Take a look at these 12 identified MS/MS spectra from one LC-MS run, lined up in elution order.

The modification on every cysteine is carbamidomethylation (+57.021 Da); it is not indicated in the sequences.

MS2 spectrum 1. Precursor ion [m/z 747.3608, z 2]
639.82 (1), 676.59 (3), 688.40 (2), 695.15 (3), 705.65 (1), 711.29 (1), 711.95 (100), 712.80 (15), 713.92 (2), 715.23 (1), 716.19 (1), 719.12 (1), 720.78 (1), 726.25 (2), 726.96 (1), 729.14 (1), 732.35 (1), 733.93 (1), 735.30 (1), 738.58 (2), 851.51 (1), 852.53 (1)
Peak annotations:
| m/z | ion |
|---|---|
| 738.58 | precursor-H2O++ |
Peptide candidates: {"SQNSLIYGHSTMR": 0.90}
Molecular formula: C62H100N20O21S
Theoretical neutral mass: 1492.7093 Da
Observed mass: 1492.707 Da

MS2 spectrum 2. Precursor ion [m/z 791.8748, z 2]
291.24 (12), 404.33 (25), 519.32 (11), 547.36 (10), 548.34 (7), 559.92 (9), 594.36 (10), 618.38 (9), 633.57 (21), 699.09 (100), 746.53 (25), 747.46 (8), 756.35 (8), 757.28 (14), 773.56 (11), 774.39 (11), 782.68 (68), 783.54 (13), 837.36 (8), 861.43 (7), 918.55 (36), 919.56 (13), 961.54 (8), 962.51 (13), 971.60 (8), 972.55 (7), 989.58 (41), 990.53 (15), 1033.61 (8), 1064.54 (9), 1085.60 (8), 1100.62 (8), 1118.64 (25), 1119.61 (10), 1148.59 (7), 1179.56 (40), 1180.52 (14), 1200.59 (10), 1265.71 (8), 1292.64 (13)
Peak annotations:
| m/z | ion |
|---|---|
| 291.24 | y3 |
| 404.33 | y4 |
| 519.32 | y5 |
| 618.38 | y6 |
| 746.53 | y7 |
| 861.43 | y8 |
| 918.55 | y9 |
| 989.58 | y10 |
| 1118.64 | y11 |
| 559.92 | y11++ |
| 1265.71 | y12 |
| 633.57 | y12++ |
| 699.09 | y13++ |
| 756.35 | y14++ |
| 594.36 | b5 |
| 837.36 | b8 |
| 1064.54 | b10 |
| 1179.56 | b11 |
| 1292.64 | b12 |
| 971.60 | y10-H2O |
| 1100.62 | y11-H2O |
| 782.68 | precursor-H2O++ |
| 747.46 | y7 isotope |
| 919.56 | y9 isotope |
| 990.53 | y10 isotope |
| 1119.61 | y11 isotope |
| 1180.52 | b11 isotope |
Peptide candidates: {"ADMFEAGDKVDISGK": 0.99}
Molecular formula: C67H107N17O25S
Theoretical neutral mass: 1581.7345 Da
Protein's organism: Eubacterium limosum
Observed mass: 1581.735 Da

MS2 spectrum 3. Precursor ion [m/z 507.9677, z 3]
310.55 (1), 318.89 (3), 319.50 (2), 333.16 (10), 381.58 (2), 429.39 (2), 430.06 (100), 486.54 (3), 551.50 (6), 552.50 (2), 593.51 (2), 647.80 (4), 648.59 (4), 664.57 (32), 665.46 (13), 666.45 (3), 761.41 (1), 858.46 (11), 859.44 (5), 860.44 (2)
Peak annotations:
| m/z | ion |
|---|---|
| 761.41 | y7 |
| 858.46 | y8 |
| 430.06 | y8++ |
| 486.54 | y9++ |
| 647.80 | y12++ |
| 551.50 | b5 |
| 664.57 | b6 |
| 333.16 | b6++ |
| 552.50 | b5 isotope |
| 665.46 | b6 isotope |
| 859.44 | y8 isotope |
Peptide candidates: {"VKPLLIPGGEIEEK": 0.90}
Molecular formula: C70H120N16O21
Theoretical neutral mass: 1520.8814 Da
Observed mass: 1520.881 Da

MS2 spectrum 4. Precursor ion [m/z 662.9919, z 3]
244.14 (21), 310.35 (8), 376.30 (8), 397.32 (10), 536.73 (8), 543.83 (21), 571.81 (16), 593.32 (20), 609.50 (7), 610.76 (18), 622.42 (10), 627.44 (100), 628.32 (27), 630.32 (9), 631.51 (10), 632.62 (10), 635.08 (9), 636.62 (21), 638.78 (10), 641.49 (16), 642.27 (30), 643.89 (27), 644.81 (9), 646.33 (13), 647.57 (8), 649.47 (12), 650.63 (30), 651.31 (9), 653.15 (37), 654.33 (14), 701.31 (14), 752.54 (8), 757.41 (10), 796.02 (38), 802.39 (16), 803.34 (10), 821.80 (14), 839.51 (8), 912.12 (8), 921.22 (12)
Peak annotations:
| m/z | ion |
|---|---|
| 310.35 | y2 |
| 397.32 | y3 |
| 701.31 | y6 |
| 802.39 | y7 |
| 593.32 | b11++ |
| 643.89 | b12++ |
| 752.54 | b14++ |
| 796.02 | b15++ |
| 839.51 | b16++ |
| 642.27 | b6-H2O |
| 635.08 | b12-H2O++ |
| 912.12 | b17-H2O++ |
| 921.22 | b17++ or y17-H2O++ |
| 803.34 | y7 isotope |
Peptide candidates: {"KGTCNVELIAVTCGSSYK": 0.90}
Molecular formula: C83H139N23O29S2
Theoretical neutral mass: 1985.9550 Da
Observed mass: 1985.954 Da

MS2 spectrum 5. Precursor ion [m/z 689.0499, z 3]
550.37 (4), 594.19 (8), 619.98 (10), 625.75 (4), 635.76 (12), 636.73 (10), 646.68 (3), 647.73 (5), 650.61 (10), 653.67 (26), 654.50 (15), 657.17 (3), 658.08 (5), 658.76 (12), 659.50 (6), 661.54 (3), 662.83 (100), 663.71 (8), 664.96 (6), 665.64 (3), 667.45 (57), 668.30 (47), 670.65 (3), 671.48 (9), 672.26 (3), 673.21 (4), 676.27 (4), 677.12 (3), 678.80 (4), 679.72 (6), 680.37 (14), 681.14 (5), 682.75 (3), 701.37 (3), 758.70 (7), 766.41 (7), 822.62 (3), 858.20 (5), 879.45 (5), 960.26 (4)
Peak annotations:
| m/z | ion |
|---|---|
| 550.37 | y6 |
| 766.41 | y8 |
| 879.45 | y9 |
| 594.19 | b11++ |
| 650.61 | b12++ |
| 822.62 | b16++ |
| 858.20 | b17++ |
Peptide candidates: {"KLLKAYGAELVLTDGAAGM(+15.99)K": 0.90}
Molecular formula: C92H157N23O28S
Theoretical neutral mass: 2064.1289 Da
Observed mass: 2064.128 Da

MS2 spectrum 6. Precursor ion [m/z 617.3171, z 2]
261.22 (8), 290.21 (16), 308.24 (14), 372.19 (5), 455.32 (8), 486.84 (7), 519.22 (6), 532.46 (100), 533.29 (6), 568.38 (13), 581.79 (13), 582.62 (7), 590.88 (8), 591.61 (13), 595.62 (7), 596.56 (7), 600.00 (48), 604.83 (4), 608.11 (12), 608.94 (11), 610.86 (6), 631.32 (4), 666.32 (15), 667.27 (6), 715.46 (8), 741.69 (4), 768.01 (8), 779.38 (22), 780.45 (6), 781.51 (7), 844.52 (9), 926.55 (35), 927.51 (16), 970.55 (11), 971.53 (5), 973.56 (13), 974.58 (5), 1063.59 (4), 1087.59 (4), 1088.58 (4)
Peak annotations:
| m/z | ion |
|---|---|
| 261.22 | y2 |
| 519.22 | y4 |
| 666.32 | y5 |
| 779.38 | y6 |
| 926.55 | y7 |
| 1063.59 | y8 |
| 532.46 | y8++ |
| 308.24 | b3 |
| 455.32 | b4 |
| 568.38 | b5 |
| 715.46 | b6 |
| 844.52 | b7 |
| 973.56 | b8 |
| 1087.59 | b9 |
| 372.19 | y3-H2O |
| 290.21 | b3-H2O |
| 667.27 | y5 isotope |
| 780.45 | y6 isotope |
| 927.51 | y7 isotope |
| 974.58 | b8 isotope |
Peptide candidates: {"GIHFLFEENK": 0.99}
Molecular formula: C58H84N14O16
Theoretical neutral mass: 1232.6190 Da
Observed mass: 1232.620 Da

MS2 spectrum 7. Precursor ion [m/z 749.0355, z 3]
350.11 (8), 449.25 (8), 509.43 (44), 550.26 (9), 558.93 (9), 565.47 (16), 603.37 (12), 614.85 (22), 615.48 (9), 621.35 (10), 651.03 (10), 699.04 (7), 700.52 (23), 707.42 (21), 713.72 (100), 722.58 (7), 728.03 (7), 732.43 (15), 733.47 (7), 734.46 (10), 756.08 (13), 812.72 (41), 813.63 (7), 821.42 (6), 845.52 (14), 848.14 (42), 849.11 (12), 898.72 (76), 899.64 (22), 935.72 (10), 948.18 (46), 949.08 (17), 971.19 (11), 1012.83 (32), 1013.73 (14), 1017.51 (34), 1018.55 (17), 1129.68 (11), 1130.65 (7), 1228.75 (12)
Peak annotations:
| m/z | ion |
|---|---|
| 603.37 | y5 |
| 732.43 | y6 |
| 845.52 | y7 |
| 1130.65 | y10 |
| 699.04 | y12++ |
| 756.08 | y13++ |
| 812.72 | y14++ |
| 848.14 | y15++ |
| 898.72 | y16++ |
| 948.18 | y17++ |
| 1012.83 | y18++ |
| 350.11 | b3 |
| 449.25 | b4 |
| 550.26 | b5 |
| 621.35 | b6 |
| 734.46 | b7 |
| 651.03 | b12++ |
| 700.52 | b13++ |
| 821.42 | b15++ |
| 935.72 | b17++ |
| 971.19 | b18++ |
| 733.47 | y6 isotope |
Peptide candidates: {"GYEVTAINEHGEVIEDLAER picked at isotope +1": 0.90}
Molecular formula: C96H150N26O36
Theoretical neutral mass: 2243.0706 Da
Observed mass: 2244.085 Da (M+1 peak)

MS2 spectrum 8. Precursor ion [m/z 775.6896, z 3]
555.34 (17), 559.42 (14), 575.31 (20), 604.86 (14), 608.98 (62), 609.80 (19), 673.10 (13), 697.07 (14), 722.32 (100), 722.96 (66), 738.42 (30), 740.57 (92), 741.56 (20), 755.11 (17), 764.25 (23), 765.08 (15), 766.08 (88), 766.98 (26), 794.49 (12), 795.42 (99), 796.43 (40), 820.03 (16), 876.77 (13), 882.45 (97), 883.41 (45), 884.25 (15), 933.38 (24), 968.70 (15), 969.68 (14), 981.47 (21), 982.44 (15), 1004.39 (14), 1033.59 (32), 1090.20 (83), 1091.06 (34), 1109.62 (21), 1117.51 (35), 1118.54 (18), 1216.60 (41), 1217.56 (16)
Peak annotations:
| m/z | ion |
|---|---|
| 575.31 | y5 |
| 738.42 | y6 |
| 795.42 | y7 |
| 882.45 | y8 |
| 981.47 | y9 |
| 1109.62 | y10 |
| 555.34 | y10++ |
| 604.86 | y11++ |
| 697.07 | y13++ |
| 968.70 | y18++ |
| 933.38 | b8 |
| 1004.39 | b9 |
| 1117.51 | b10 |
| 559.42 | b10++ |
| 1216.60 | b11 |
| 608.98 | b11++ |
| 673.10 | b12++ |
| 722.32 | b13++ |
| 766.08 | b14++ |
| 794.49 | b15++ |
| 1033.59 | b19++ |
| 1090.20 | b20++ |
| 796.43 | y7 isotope |
| 883.41 | y8 isotope |
| 982.44 | y9 isotope |
| 1118.54 | b10 isotope |
| 1217.56 | b11 isotope |
Peptide candidates: {"DNCEDGEIALVQVSGYDAEIK": 0.99}
Molecular formula: C97H153N25O39S
Theoretical neutral mass: 2324.0478 Da
Protein's organism: Eubacterium limosum
Observed mass: 2324.047 Da

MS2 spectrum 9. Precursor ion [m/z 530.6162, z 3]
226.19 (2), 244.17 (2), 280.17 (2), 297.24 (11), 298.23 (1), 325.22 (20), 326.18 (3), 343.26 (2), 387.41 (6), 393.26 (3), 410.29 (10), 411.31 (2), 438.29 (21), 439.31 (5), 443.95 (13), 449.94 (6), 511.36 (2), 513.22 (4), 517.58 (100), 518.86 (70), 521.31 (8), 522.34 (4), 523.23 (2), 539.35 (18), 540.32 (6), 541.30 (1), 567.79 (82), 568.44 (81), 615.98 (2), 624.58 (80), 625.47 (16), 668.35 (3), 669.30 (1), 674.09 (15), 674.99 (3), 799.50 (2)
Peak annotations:
| m/z | ion |
|---|---|
| 387.41 | y6++ |
| 443.95 | y7++ |
| 517.58 | y8++ |
| 567.79 | y9++ |
| 624.58 | y10++ |
| 674.09 | y11++ |
| 449.94 | y11+++ |
| 226.19 | b2-H2O |
| 325.22 | b3-H2O |
| 438.29 | b4-H2O |
| 539.35 | b5-H2O |
Peptide candidates: {"ENVLTFIHLFNDK": 0.99}
Molecular formula: C74H112N18O21
Theoretical neutral mass: 1588.8249 Da
Observed mass: 1588.827 Da

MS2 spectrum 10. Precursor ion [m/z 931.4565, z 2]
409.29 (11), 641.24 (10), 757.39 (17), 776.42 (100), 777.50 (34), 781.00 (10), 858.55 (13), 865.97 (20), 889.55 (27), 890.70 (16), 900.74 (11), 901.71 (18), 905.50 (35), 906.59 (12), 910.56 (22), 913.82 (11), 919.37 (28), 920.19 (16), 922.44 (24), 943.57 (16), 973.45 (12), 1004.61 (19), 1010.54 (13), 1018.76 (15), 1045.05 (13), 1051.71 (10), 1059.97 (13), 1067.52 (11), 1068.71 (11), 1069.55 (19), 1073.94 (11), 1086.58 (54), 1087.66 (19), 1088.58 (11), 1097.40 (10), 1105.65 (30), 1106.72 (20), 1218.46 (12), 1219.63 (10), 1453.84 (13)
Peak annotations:
| m/z | ion |
|---|---|
| 409.29 | y3 |
| 776.42 | y8 |
| 889.55 | y9 |
| 1004.61 | y10 |
| 1105.65 | y11 |
| 757.39 | b6 |
| 858.55 | b7 |
| 973.45 | b8 |
| 1086.58 | b9 |
| 1453.84 | b14 |
| 1069.55 | b9-NH3 |
| 922.44 | precursor-H2O++ |
| 777.50 | y8 isotope |
| 890.70 | y9 isotope |
| 1106.72 | y11 isotope |
Peptide candidates: {"NVDEWLTDLPGGGVSFR": 0.90}
Molecular formula: C83H124N22O27
Theoretical neutral mass: 1860.9006 Da
Observed mass: 1860.898 Da

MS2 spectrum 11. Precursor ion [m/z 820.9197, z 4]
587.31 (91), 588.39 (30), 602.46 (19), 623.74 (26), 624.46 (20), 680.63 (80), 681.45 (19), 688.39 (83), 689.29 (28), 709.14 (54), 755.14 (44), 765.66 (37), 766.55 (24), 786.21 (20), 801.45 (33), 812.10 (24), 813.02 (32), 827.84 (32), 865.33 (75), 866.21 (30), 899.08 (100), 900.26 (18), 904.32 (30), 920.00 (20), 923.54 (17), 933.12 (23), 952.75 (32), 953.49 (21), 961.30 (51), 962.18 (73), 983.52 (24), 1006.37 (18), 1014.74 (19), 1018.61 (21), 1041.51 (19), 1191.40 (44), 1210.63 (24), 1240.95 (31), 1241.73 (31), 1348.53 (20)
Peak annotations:
| m/z | ion |
|---|---|
| 587.31 | y5 |
| 688.39 | y6 |
| 801.45 | y7 |
| 933.12 | y16++ |
| 680.63 | b13++ |
| 709.14 | b14++ |
| 765.66 | b15++ |
| 904.32 | b17++ |
| 1191.40 | b22++ |
| 1240.95 | b23++ |
| 623.74 | b12++ or y11++ |
| 961.30 | b18++ or y17++ |
| 689.29 | y6 isotope |
Peptide candidates: {"IGHIAEAQILEALGIDYIDESEVLTPADER": 0.90}
Molecular formula: C144H230N36O51
Theoretical neutral mass: 3279.6511 Da
Protein's organism: Eubacterium limosum
Observed mass: 3279.650 Da

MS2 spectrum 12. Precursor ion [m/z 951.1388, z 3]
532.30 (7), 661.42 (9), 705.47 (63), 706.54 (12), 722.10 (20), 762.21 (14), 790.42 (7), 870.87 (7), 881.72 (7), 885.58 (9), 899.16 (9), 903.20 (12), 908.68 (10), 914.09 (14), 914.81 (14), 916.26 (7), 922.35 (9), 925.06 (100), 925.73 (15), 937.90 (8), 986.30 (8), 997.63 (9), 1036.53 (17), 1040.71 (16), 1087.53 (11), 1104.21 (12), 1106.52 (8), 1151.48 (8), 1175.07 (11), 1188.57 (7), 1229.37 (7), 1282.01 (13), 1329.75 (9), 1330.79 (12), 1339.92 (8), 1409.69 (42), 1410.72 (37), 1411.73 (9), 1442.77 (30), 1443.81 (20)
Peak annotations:
| m/z | ion |
|---|---|
| 532.30 | y4 |
| 661.42 | y5 |
| 790.42 | y6 |
| 1036.53 | y8 |
| 1409.69 | y11 |
| 705.47 | y11++ |
| 762.21 | y12++ |
| 1104.21 | y18++ |
| 1087.53 | b10 |
| 1329.75 | b12 |
| 1442.77 | b13 |
| 722.10 | b13++ |
| 908.68 | b16++ |
| 1282.01 | b22++ |
| 1410.72 | y11 isotope |
| 1443.81 | b13 isotope |
Peptide candidates: {"VIDFAVQNAEIEIPYLM(+15.99)VEEELDR": 0.90}
Molecular formula: C127H199N29O43S
Theoretical neutral mass: 2850.3997 Da
Protein's organism: Eubacterium limosum
Observed mass: 2850.395 Da

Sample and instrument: Sample organism: Eubacterium limosum. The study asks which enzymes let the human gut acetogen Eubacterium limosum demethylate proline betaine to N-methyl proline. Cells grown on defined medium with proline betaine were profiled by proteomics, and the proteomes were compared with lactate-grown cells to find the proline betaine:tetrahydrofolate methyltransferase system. Experimental condition: strain: ATCC 8486; material: cells; medium: defined medium with 50 mM proline betaine; treatment: growth substrate proline betaine. The peptides come from proteins digested with trypsin. The spectra were recorded on Orbitrap Fusion. Fragment masses are of low resolution, good to about 0.5 m/z.